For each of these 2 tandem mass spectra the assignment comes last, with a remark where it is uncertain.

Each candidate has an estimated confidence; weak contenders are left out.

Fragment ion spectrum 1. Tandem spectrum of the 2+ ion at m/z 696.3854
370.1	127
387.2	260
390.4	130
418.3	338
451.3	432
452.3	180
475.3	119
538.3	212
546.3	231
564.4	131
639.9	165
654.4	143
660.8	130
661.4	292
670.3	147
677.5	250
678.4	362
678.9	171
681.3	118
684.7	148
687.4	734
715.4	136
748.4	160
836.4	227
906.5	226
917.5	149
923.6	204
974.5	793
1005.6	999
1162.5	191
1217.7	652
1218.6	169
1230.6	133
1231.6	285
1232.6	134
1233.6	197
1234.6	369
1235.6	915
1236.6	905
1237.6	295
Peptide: [TMTpro]-LGAMASAVPDR
Chance of being right: 80%
Next best: [TMTpro]-IGAMASAVPDR (prob. 20%)
The I/L forms fit the peaks equally well.
Fragment matches for the leading candidate: b8 1005.6, y10 974.5, parent-H2O 2+ 687.4, b10 1217.7, b1 418.3, y3 387.2, b4 677.5, b3 546.3, b7 906.5, b10 13C 1218.6, b5 748.4, y9 917.5, y7 715.4, a1 390.4, y3-NH3 370.1, b2 475.3

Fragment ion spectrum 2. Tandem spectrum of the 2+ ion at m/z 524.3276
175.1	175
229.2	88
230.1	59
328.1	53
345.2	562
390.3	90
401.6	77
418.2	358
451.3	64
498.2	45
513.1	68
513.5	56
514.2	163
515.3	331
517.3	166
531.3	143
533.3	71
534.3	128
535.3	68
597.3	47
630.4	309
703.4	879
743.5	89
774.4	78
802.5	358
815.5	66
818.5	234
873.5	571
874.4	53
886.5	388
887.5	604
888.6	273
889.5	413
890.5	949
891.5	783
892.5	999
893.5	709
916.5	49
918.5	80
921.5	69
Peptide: [TMTpro]-IVEGVAR
Chance of being right: 45%
Next best: [TMTpro]-LVADVAR (prob. 40%); [TMTpro]-LIGDVAR (prob. 10%)
The fragments do not clearly separate these candidates.
Fragment matches for the leading candidate: b4 703.4, b6 873.5, y3 345.2, b5 802.5, b1 418.2, parent-H2O 2+ 515.3, y6 630.4, y1 175.1, b2 517.3, y5-NH3 514.2, y5 531.3, a1 390.3, y2-NH3 229.2, a5 774.4, y5-H2O 513.1, b6 13C 874.4, y3-NH3 328.1

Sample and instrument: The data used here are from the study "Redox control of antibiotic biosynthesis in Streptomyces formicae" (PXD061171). The sample was prepared from Streptomyces formicae. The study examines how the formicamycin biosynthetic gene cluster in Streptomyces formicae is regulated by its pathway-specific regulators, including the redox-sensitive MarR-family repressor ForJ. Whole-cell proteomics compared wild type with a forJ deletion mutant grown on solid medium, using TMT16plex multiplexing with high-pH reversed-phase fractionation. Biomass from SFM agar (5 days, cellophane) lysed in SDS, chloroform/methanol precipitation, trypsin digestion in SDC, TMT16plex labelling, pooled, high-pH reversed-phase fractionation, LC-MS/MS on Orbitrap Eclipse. The sample: material: whole-cell biomass; medium: SFM agar; time: 5 days growth. Digested with trypsin. How were the spectra acquired? On Orbitrap Eclipse, using CID. Low-resolution MS/MS; allow 0.5 m/z on fragment masses.